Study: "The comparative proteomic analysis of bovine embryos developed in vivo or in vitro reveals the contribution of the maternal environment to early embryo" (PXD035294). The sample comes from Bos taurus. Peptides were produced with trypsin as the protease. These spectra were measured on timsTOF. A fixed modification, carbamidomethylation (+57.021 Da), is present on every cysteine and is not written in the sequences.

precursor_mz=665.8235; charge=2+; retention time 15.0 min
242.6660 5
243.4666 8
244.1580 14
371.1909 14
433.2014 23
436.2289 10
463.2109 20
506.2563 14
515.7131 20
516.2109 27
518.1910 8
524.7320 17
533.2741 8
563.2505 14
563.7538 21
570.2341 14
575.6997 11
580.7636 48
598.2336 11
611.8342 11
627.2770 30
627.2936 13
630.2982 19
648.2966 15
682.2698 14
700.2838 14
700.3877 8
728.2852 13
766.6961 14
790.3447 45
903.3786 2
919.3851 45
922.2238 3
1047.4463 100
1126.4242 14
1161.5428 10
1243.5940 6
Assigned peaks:
internal-LQE: 371.19
y3: 433.20
y8-NH3++: 515.71
y9++: 580.76
y5: 627.28
y10++: 630.30
y6: 790.34
y7: 919.39
y8: 1047.45
Likeliest peptide: AVLQEYGHEER
Match confidence: 99%
Mods: none
Elemental formula: C57H87N17O20
Error: +0.8 ppm
Matched intensity: 50%
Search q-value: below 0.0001
Protein match: E3 ubiquitin-protein ligase TRIM32 (TRIM32, F6RLZ6)
Location: 226-236
Species: Bos taurus